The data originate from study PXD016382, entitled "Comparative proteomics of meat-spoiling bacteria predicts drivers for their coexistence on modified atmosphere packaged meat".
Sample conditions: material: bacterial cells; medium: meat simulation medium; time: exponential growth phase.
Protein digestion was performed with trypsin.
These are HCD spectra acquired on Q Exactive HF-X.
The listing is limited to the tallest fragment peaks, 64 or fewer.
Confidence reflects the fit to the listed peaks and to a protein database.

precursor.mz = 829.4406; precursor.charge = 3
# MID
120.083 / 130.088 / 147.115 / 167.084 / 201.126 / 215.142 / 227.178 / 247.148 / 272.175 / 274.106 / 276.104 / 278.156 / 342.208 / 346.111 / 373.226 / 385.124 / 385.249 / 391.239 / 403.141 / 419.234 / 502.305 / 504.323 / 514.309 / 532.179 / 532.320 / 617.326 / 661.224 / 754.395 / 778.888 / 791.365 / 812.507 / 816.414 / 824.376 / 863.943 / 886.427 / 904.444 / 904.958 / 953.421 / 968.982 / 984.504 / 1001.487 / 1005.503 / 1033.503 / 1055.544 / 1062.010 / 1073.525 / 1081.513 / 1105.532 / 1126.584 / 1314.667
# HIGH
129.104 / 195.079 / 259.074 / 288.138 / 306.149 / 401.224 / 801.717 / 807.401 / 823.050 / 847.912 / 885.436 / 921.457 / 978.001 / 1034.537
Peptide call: FGTILIDLGGGQSTAAVMHDNQLK
Confidence in the match: 0.99
Elemental formula: C108H176N30O35S | Monoisotopic mass: 2485.2635 Da | Matched intensity: 50% | From protein: Cell division protein FtsA (ftsA, A0AAW9K7F0) | Species: Carnobacterium maltaromaticum | Measured neutral mass: 2485.300 Da
Matched peaks: 120.083 = imm F; 129.104 = y1-H2O; 130.088 = y1-NH3; 147.115 = y1; 215.142 = TI internal; 227.178 = IL internal; 278.156 = a3; 288.138 = b3-H2O; 306.149 = b3; 342.208 = LID internal; 385.249 = GTIL internal; 391.239 = a4; 401.224 = b4-H2O; 419.234 = b4; 502.305 = y4; 504.323 = a5; 514.309 = b5-H2O; 532.320 = b5; 754.395 = y6; 778.888 = y15^2; 807.401 = y16^2; 863.943 = y17^2; 885.436 = y7; 921.457 = y18^2; 978.001 = y19^2; 984.504 = y8; 1034.537 = y20^2; 1055.544 = y9; 1126.584 = y10; 1314.667 = y12